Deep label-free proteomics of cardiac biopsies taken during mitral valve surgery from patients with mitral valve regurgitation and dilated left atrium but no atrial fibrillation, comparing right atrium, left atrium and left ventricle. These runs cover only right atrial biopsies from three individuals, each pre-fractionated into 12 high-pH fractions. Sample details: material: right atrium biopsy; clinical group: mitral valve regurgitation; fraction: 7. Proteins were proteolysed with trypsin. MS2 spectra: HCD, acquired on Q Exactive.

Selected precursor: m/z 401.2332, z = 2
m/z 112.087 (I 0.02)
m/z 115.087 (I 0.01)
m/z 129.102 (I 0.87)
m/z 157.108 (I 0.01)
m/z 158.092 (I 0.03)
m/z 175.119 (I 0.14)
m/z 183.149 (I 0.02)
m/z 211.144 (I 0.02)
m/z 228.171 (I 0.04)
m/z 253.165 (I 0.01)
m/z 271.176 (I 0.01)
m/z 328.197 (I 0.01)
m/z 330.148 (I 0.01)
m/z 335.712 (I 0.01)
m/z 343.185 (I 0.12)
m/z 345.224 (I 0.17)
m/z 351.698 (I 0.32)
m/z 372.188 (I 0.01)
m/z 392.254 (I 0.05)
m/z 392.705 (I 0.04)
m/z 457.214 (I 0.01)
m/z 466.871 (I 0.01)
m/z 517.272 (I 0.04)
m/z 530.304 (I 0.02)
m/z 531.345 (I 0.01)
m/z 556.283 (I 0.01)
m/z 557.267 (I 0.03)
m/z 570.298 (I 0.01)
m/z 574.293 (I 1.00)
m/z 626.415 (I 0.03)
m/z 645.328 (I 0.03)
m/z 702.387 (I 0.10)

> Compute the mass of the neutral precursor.
800.452 Da, where the mass equals 2 times (m/z − 1.00728).

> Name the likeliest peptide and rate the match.
1. VKGGDGIR	0.99

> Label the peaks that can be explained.
y6	574.293
y7 2+	351.698
y3	345.224
y1	175.119
y7-NH3 2+	343.185
y7	702.387
b2	228.171
y5	517.272
y1-NH3	158.092
y6-NH3	557.267
b2-NH3	211.144
immonium R-NH3	112.087
y3-NH3	328.197
y2-NH3	271.176
y6-H2O	556.283
y1-H2O	157.108

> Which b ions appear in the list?
b2.